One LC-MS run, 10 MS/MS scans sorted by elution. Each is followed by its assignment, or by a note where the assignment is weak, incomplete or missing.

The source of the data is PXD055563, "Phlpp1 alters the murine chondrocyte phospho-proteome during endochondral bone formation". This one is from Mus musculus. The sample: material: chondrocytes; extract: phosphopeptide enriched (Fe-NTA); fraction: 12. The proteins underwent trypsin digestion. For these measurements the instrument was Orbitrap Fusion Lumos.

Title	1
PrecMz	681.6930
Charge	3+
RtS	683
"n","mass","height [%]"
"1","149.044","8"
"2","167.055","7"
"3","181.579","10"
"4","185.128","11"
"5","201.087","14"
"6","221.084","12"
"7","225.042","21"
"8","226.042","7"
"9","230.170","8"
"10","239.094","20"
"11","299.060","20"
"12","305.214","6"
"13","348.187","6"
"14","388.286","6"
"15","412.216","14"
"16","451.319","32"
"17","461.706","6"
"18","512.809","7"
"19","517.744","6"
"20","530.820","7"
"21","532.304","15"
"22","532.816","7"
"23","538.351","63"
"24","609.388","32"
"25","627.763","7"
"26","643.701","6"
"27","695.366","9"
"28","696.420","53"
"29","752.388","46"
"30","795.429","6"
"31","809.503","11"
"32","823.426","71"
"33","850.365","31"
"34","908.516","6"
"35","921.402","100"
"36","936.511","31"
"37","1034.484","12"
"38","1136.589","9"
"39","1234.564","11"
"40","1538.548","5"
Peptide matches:
#1 (tmtpro)-TGS(ph)YGALAEISASK(tmtpro) (prob. 0.70)
#2 (tmtpro)-T(ph)GSYGALAEISASK(tmtpro) (prob. 0.30)
Ion assignments for the leading candidate: 921.402 [b6], 823.426 [b6-H3PO4], 538.351 [y2], 696.420 [y4], 752.388 [b5-H3PO4], 451.319 [y1], 609.388 [y3], 850.365 [b5], 936.511 [b7-H3PO4], 532.304 [b3-H3PO4], 201.087 [AE internal], 1034.484 [b7], 185.128 [AL internal], 809.503 [y5], 1234.564 [b9], 1136.589 [b9-H3PO4], 695.366 [b4-H3PO4], 305.214 [whole tag]

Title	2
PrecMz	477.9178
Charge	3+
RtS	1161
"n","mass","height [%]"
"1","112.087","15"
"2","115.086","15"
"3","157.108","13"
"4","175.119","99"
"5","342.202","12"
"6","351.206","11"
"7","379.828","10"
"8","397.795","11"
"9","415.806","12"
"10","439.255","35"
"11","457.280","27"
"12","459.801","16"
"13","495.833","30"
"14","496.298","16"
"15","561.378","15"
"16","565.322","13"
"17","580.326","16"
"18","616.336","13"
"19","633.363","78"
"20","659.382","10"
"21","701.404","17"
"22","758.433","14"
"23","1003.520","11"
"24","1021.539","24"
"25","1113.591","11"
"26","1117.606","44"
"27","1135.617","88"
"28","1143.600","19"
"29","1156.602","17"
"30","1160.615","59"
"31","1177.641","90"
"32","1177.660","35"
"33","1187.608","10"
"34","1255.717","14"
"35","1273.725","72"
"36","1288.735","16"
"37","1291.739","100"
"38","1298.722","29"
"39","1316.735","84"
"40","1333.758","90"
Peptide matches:
#1 (tmtpro)-RGDTS(ph)SLRR (prob. 0.35)
#2 (tmtpro)-RGDTSS(ph)LRR (prob. 0.35)
#3 (tmtpro)-RGDT(ph)SSLRR (prob. 0.20)
Ion assignments for the leading candidate: 175.119 [y1], 633.363 [b3], 701.404 [y6-H3PO4], 580.326 [b8-H3PO4 2+], 112.087 [imm. R-NH3], 616.336 [b3-NH3], 157.108 [y1-H2O], 351.206 [y6-H3PO4 2+]

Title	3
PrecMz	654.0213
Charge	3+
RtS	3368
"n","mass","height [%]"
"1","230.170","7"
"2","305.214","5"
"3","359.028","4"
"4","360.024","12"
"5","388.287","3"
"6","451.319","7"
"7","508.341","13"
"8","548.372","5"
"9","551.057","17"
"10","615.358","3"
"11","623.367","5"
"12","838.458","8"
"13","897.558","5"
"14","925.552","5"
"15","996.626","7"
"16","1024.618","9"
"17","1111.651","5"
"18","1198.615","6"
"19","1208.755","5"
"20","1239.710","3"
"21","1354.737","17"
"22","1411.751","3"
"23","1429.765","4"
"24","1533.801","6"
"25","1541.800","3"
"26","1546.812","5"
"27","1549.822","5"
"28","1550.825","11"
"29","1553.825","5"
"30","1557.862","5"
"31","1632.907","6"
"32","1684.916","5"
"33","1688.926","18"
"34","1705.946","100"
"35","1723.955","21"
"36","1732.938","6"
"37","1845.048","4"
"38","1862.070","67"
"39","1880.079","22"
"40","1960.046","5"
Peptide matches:
#1 (tmtpro)-S(ph)RPLNAVSQDGK(tmtpro) (prob. 0.95)
#2 (tmtpro)-SRPLNAVS(ph)QDGK(tmtpro) (prob. 0.05)
PTMs: a TMTpro tag on the N-terminus, phosphorylation on S1 and a TMTpro tag on K12
Molecular formula: C68[13C]14H141N20[15N]4O28P
Precursor error: -0.8 ppm
Ion assignments for the leading candidate: 1354.737 [b10-H3PO4], 508.341 [y2], 1024.618 [b7-H3PO4], 838.458 [b4], 451.319 [y1], 1960.046 [precursor], 1111.651 [b8-H3PO4], 925.552 [b6-H3PO4], 305.214 [whole tag], 623.367 [y3], 1411.751 [b11-H3PO4], 1239.710 [b9-H3PO4]

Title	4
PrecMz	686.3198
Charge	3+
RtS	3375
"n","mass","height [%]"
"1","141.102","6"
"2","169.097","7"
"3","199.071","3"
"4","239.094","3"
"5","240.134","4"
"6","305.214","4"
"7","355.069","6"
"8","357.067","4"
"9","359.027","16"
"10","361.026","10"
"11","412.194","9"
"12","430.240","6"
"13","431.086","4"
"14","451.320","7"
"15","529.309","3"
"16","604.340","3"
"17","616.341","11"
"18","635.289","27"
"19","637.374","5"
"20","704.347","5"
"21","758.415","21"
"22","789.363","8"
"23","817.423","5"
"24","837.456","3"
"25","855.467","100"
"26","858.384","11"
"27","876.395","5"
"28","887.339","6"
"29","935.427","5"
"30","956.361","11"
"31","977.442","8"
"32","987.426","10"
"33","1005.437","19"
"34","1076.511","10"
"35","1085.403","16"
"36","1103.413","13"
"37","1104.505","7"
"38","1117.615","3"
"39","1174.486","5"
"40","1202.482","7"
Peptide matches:
#1 (tmtpro)-DTTEDS(ph)ITEDDK(tmtpro) (prob. 0.30)
#2 (tmtpro)-DTTEDSIT(ph)EDDK(tmtpro) (prob. 0.15)
#3 (tmtpro)-DTT(ph)EDSITEDDK(tmtpro) (prob. 0.05)
#4 (tmtpro)-DT(ph)TEDSITEDDK(tmtpro) (prob. 0.05)
Ion assignments for the leading candidate: 451.320 [y1], 935.427 [b6-H3PO4], 305.214 [whole tag]

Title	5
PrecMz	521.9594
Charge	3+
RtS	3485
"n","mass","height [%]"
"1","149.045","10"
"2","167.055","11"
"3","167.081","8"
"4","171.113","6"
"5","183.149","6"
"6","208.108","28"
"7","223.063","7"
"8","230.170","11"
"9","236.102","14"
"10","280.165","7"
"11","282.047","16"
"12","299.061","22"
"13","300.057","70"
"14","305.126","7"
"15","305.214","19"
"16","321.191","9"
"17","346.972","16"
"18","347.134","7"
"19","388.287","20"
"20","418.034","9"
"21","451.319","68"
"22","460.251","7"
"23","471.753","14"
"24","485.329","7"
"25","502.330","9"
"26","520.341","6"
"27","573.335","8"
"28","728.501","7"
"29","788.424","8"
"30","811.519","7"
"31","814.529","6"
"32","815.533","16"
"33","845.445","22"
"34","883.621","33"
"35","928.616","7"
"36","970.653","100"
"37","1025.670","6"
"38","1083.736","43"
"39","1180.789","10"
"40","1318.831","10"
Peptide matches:
#1 (ac)-SSS(ph)PLSK(tmtpro)K(tmtpro) (prob. 0.55)
#2 (ac)-SS(ph)SPLSK(tmtpro)K(tmtpro) (prob. 0.20)
#3 (ac)-S(ph)SSPLSK(tmtpro)K(tmtpro) (prob. 0.20)
Ion assignments for the leading candidate: 970.653 [y3], 451.319 [y1], 1083.736 [y4], 883.621 [y2], 305.214 [whole tag], 1180.789 [y5]

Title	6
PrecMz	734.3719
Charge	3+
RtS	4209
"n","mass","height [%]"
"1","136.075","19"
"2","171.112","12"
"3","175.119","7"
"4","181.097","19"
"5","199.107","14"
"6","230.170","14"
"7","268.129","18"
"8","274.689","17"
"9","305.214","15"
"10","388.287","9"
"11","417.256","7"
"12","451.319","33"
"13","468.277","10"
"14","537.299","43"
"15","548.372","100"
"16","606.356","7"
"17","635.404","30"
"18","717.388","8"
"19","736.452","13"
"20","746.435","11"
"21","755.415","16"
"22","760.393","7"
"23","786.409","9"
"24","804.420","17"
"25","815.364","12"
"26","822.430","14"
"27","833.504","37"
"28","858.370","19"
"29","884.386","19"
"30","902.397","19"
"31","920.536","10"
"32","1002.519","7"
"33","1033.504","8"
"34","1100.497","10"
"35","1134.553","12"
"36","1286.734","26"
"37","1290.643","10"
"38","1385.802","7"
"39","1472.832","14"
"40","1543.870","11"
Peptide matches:
#1 (tmtpro)-YS(ph)PTSPTYSPTSPK(tmtpro) (prob. 0.98)
PTMs: a TMTpro tag on the N-terminus, phosphorylation on S2 and a TMTpro tag on K14
Molecular formula: C84[13C]14H152N17[15N]4O33P
Precursor error: -0.5 ppm
Ion assignments: 548.372 [y2], 537.299 [b2-H3PO4], 833.504 [y5], 451.319 [y1], 635.404 [y3], 181.097 [PT-H2O internal], 902.397 [b5-H2O], 136.075 [imm. Y], 274.689 [y2 2+], 305.214 [whole tag], 822.430 [b5-H3PO4], 199.107 [PT internal], 736.452 [y4], 171.112 [PT-CO internal], 815.364 [b4-H2O], 468.277 [b1], 1100.497 [b7-H2O], 920.536 [y6], 417.256 [y5 2+]

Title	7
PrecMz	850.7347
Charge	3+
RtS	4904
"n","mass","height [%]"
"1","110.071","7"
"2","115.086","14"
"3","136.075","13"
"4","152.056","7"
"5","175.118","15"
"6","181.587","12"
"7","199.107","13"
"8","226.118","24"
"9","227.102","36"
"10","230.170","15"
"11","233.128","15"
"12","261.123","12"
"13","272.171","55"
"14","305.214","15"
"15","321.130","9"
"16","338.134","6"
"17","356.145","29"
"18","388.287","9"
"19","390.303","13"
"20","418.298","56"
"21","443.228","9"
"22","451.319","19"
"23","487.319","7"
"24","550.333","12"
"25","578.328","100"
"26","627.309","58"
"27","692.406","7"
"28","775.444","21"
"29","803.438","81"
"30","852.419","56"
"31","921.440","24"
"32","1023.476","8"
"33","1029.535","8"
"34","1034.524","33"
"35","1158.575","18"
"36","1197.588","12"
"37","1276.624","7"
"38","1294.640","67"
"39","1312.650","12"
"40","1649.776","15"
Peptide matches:
#1 (tmtpro)-LC(cam)PQPEEPYLS(ph)PQPEEPR (prob. 0.99)
PTMs: a TMTpro tag on the N-terminus, carbamidomethylation on C2 and phosphorylation on S11
Molecular formula: C103[13C]7H170N25[15N]2O38PS
Precursor error: -0.4 ppm
Ion assignments: 578.328 [b2], 803.438 [b4], 1294.640 [y11-H3PO4], 627.309 [y5], 852.419 [y7], 418.298 [b1], 272.171 [y2], 227.102 [PE internal], 1034.524 [y9-H3PO4], 356.145 [PEE internal], 226.118 [PQ internal], 921.440 [y8-H3PO4], 775.444 [a4], 1158.575 [b7], 1649.776 [y14-H3PO4], 305.214 [whole tag], 233.128 [PY-CO internal], 175.118 [y1], 136.075 [imm. Y], 199.107 [PE-CO internal], 390.303 [a1], 550.333 [a2], 261.123 [PY internal], 1197.588 [y10-H3PO4], 1029.535 [b6], 338.134 [PEE-H2O internal]

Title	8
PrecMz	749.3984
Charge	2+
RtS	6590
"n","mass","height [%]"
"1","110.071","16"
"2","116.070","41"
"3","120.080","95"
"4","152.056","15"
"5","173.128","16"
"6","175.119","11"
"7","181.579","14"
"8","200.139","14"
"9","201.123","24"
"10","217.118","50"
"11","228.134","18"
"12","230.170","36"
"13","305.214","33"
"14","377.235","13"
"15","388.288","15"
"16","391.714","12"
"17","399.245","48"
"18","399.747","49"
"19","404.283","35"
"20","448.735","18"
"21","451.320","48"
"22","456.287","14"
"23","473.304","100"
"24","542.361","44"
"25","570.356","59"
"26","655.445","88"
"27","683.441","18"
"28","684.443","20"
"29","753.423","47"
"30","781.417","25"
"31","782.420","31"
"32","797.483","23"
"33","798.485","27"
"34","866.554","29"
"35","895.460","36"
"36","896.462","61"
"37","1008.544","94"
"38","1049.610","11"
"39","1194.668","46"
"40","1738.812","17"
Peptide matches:
#1 (tmtpro)-VS(ph)PLNLSSVTP (prob. 0.99)
PTMs: a TMTpro tag on the N-terminus and phosphorylation on S2
Molecular formula: C57[13C]7H110N13[15N]2O23P
Precursor error: +0.7 ppm
Ion assignments: 473.304 [b2-H3PO4], 1008.544 [b6], 570.356 [b3-H3PO4], 217.118 [y2], 753.423 [a4], 116.070 [y1], 895.460 [b5], 404.283 [b1], 305.214 [whole tag], 781.417 [b4], 797.483 [b5-H3PO4], 683.441 [b4-H3PO4]

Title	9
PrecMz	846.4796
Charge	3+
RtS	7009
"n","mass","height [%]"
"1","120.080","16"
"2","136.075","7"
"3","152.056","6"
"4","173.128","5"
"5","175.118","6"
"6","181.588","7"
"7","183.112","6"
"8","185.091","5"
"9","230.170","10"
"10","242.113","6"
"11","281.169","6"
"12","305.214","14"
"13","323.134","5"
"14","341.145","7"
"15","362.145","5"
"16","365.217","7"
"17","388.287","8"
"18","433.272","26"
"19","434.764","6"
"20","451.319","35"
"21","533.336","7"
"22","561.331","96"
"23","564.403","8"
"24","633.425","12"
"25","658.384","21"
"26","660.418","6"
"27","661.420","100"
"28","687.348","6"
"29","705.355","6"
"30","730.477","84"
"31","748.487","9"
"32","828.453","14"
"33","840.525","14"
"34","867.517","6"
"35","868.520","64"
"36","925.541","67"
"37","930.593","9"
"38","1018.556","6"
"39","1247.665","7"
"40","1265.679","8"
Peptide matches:
#1 (tmtpro)-QQPPLGPSSSLLSLPS(ph)LK(tmtpro) (prob. 0.99)
PTMs: a TMTpro tag on the N-terminus, phosphorylation on S16 and a TMTpro tag on K18
Molecular formula: C99[13C]14H192N23[15N]4O35P
Precursor error: +0.3 ppm
Ion assignments: 561.331 [b2], 730.477 [y4-H3PO4], 925.541 [b6], 868.520 [b5], 451.319 [y1], 433.272 [b1], 658.384 [b3], 828.453 [y4], 840.525 [a5], 305.214 [whole tag], 633.425 [y3-H3PO4], 930.593 [y6-H3PO4], 1265.679 [b10-H2O], 564.403 [y2], 533.336 [a2], 365.217 [PPLG internal], 242.113 [GPS internal], 185.091 [PS internal]

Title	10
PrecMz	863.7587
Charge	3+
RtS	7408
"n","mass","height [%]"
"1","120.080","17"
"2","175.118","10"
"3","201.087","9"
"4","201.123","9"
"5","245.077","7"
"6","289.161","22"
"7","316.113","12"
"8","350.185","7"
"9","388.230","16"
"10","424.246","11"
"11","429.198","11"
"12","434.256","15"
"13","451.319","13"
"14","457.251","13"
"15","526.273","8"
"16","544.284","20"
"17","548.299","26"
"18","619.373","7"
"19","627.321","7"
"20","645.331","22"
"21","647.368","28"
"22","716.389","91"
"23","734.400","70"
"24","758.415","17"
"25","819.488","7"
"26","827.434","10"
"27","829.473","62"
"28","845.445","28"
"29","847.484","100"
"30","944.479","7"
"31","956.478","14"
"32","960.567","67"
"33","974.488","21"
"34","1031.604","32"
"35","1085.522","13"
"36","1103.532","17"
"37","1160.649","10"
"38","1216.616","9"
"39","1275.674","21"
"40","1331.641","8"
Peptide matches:
#1 (tmtpro)-ENVSLLAEDLEESLTSS(ph)VGGR (prob. 0.95)
PTMs: a TMTpro tag on the N-terminus and phosphorylation on S17
Molecular formula: C99[13C]7H179N26[15N]2O44P
Precursor error: -0.0 ppm
Ion assignments: 847.484 [b5], 716.389 [b4-H2O], 734.400 [b4], 960.567 [b6], 829.473 [b5-H2O], 1031.604 [b7], 845.445 [y9-H3PO4], 647.368 [b3], 548.299 [b2], 289.161 [y3], 645.331 [y7-H3PO4], 1275.674 [b9], 974.488 [y10-H3PO4], 544.284 [y6-H3PO4], 1103.532 [y11-H3PO4], 758.415 [y8-H3PO4], 388.230 [y4], 434.256 [b1], 457.251 [y5-H3PO4], 316.113 [AED internal], 429.198 [LAED internal], 175.118 [y1], 1160.649 [b8], 201.087 [AE internal], 1216.616 [y12-H3PO4], 201.123 [SL internal], 1331.641 [y13-H3PO4], 819.488 [a5], 619.373 [a3], 245.077 [ED internal]